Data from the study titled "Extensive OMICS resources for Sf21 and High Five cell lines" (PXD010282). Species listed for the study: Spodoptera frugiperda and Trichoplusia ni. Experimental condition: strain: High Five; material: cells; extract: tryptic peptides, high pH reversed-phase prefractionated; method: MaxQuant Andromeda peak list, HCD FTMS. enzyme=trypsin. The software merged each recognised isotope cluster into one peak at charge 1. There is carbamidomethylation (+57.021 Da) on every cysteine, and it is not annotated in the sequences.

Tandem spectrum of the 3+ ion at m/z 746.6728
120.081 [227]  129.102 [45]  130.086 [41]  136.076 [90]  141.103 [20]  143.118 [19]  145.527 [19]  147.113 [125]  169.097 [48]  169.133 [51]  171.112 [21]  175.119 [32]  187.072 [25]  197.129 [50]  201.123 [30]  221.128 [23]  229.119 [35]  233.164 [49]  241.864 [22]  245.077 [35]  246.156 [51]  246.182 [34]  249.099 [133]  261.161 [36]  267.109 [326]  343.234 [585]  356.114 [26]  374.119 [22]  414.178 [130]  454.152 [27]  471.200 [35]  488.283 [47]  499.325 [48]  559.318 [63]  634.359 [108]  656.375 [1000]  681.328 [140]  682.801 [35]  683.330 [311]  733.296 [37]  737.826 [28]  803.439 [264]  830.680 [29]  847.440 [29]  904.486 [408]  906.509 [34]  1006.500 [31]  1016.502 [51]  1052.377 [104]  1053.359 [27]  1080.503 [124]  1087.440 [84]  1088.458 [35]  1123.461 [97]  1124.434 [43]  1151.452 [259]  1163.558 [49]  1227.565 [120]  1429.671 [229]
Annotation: 120.081 imm. F, 175.119 y1, 201.123 a2, 229.119 b2, 246.156 y2, 374.119 int(DEE), 488.283 y4, 559.318 y5, 656.375 y6, 803.439 y7, 904.486 y8
Top hit: IDEEDTSAGEDTATFPAIEAR
Est. probability: 90%
Next best: n/a
Modifications: none; Calculated mass: 2236.9972 Da; Precursor error: -0.3 ppm; Protein: Fanconi anemia group I protein homolog (LOC113492095, A0A7E5VA98); Protein's organism: Trichoplusia ni; Neutral mass: 2236.997 Da; Order not fixed by the main ion series: I1-D2, E3-A13, I18-E19